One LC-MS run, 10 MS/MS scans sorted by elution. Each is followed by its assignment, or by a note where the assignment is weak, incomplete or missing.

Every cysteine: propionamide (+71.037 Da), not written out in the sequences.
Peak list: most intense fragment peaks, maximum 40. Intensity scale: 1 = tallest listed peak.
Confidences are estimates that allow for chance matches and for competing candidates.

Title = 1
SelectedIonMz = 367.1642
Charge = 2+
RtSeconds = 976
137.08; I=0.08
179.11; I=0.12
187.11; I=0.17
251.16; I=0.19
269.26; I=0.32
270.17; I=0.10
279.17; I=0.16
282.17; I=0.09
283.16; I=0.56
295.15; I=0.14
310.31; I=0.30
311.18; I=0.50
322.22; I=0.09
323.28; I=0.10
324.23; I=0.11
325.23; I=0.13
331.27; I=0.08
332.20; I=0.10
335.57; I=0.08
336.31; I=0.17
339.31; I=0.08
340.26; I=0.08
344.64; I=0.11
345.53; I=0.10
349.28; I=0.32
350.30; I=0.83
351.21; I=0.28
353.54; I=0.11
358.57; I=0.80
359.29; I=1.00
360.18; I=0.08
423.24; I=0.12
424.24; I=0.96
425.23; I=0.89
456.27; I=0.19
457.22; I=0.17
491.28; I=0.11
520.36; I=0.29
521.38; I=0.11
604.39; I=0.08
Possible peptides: unidentified
Measured neutral mass: 732.314 Da

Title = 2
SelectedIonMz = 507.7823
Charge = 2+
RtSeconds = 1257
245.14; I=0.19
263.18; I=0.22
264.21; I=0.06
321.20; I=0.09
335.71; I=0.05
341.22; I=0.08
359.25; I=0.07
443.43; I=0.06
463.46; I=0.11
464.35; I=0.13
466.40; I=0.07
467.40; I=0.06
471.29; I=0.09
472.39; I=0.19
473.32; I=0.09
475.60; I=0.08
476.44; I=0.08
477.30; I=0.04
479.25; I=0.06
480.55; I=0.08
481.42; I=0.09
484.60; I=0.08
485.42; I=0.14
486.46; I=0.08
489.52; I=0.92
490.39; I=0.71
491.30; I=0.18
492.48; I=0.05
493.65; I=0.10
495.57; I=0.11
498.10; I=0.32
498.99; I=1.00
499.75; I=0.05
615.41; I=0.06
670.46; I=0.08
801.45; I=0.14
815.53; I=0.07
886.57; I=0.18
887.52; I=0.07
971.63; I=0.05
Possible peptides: not identified
Measured neutral mass: 1013.550 Da

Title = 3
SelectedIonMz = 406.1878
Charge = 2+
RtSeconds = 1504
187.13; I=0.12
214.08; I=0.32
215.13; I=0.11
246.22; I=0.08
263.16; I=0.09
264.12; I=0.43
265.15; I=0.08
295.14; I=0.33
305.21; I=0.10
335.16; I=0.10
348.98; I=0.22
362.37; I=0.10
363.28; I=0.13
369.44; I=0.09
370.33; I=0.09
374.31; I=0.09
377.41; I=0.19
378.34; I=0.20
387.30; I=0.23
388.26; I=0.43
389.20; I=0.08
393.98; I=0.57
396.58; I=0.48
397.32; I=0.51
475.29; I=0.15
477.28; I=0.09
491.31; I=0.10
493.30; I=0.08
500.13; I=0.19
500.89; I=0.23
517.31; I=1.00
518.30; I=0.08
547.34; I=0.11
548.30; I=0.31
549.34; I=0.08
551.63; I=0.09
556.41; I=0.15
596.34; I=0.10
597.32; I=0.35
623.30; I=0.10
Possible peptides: unknown
Measured neutral mass: 810.361 Da

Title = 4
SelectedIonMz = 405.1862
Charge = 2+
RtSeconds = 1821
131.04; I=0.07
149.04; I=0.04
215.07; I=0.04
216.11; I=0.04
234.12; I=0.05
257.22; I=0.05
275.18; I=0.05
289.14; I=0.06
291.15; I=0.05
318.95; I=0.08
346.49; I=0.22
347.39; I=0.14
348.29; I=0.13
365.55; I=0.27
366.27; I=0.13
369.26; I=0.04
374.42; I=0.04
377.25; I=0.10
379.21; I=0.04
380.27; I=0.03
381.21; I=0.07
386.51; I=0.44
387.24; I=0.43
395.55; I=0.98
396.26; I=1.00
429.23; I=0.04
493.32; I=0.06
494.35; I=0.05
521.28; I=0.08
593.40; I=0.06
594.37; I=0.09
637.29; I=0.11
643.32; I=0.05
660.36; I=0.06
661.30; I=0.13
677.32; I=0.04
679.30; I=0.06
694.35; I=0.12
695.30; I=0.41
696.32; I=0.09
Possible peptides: no peptide assigned
Measured neutral mass: 808.358 Da

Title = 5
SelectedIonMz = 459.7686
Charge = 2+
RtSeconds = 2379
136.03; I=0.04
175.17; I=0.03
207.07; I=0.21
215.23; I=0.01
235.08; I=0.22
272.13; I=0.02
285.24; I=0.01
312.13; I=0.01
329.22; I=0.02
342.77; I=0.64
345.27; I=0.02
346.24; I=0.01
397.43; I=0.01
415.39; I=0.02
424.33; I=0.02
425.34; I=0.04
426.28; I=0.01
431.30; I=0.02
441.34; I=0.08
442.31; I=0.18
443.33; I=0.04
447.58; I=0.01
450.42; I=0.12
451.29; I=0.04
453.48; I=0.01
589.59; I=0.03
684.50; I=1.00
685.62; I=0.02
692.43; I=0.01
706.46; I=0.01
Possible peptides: {"AYPVLVEK": "low"}
Measured neutral mass: 917.523 Da
Peak assignments: y6 = 684.50, y6(2+) = 342.77, b2 = 235.08, b4 = 431.30, a2 = 207.07, prec-18(2+) = 450.42, Y immonium = 136.03, y6 iso1 = 685.62

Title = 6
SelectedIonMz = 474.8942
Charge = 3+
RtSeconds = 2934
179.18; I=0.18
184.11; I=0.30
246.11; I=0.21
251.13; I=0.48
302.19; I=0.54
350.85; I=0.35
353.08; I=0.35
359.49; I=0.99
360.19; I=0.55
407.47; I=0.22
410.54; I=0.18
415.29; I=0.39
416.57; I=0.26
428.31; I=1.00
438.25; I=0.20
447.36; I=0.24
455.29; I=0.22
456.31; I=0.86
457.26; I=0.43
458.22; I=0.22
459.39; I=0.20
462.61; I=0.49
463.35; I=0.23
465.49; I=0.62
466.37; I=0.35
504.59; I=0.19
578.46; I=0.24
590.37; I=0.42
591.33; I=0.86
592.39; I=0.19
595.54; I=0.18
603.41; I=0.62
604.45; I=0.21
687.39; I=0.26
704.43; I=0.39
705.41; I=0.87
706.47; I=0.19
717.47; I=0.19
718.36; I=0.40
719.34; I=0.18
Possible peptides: unidentified
Measured neutral mass: 1421.661 Da

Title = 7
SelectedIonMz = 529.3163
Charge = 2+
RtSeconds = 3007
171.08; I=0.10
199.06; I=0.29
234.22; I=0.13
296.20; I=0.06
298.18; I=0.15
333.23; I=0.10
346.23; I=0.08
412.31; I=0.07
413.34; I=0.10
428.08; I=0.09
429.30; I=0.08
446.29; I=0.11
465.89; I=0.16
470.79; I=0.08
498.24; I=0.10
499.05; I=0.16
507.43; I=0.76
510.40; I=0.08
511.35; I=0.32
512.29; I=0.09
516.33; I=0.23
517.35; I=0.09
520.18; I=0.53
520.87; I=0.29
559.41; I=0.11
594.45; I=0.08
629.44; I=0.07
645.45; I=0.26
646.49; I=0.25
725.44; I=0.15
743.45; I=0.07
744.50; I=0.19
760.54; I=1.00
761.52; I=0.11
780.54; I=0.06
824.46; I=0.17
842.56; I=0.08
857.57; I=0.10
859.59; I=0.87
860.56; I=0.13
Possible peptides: {"ISIVGLEAQK": "fairly high"}
PTMs: none
Taxon: Clostridioides difficile
Measured neutral mass: 1056.618 Da
Peak assignments: y3 = 346.23, y6 = 645.45, y7 = 744.50, y8 = 857.57, b4 = 413.34, b3-18 = 296.20, prec-18(2+) = 520.18

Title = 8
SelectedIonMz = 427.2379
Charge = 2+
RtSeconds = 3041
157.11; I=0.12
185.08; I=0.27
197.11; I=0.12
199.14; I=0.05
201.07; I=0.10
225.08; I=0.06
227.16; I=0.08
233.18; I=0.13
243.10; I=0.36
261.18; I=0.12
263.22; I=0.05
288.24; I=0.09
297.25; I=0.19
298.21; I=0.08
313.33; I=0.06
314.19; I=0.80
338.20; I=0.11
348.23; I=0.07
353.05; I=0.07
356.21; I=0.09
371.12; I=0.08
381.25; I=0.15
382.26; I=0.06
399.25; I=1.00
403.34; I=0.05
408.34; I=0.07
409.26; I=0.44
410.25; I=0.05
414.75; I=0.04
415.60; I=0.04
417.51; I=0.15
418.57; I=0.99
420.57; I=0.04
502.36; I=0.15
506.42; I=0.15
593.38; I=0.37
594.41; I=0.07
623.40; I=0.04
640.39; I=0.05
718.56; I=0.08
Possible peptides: not identified
Measured neutral mass: 852.461 Da

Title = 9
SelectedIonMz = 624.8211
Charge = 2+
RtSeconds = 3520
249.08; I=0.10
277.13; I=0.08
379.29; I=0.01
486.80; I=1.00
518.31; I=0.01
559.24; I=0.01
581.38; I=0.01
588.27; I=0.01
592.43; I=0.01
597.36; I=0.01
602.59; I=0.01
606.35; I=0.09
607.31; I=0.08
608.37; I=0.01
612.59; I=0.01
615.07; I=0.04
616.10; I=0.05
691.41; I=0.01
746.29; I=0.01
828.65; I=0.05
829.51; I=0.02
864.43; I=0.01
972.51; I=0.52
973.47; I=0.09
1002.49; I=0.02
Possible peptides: {"YIPEIDELEK": "fairly high"}
PTMs: none
Taxon: Clostridioides difficile
Measured neutral mass: 1247.628 Da
Peak assignments: y4 = 518.31, y8 = 972.51, y8(2+) = 486.80, b2 = 277.13, a2 = 249.08

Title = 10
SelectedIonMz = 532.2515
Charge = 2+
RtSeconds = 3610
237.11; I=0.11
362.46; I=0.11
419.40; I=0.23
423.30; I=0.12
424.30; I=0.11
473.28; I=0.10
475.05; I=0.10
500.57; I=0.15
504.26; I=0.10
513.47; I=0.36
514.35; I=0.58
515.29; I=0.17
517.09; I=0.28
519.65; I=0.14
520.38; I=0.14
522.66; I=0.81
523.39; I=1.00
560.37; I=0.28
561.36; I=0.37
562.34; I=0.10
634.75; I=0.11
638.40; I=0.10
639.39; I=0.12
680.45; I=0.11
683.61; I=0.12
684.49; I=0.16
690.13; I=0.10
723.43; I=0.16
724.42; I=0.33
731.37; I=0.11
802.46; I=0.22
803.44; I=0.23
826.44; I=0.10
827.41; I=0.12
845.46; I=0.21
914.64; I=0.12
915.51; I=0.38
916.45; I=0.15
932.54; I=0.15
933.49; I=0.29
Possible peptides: no reliable match
Measured neutral mass: 1062.488 Da

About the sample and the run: The sample under study is from Clostridioides difficile 630. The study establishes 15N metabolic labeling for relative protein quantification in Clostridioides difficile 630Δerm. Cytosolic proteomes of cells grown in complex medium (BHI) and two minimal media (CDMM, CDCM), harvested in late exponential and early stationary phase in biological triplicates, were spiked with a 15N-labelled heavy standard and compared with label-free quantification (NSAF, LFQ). Sample details: strain: 630Δerm; material: cells; extract: cytosolic protein fraction; medium: brain heart infusion (BHI) complex medium; time: late exponential phase; internal standard: 15N-labelled cells grown on 15N-CDCM. Protease used: trypsin. Mass spectrometer LTQ Orbitrap Velos, fragmentation CID. The fragment scans are low resolution (about ±0.5 m/z).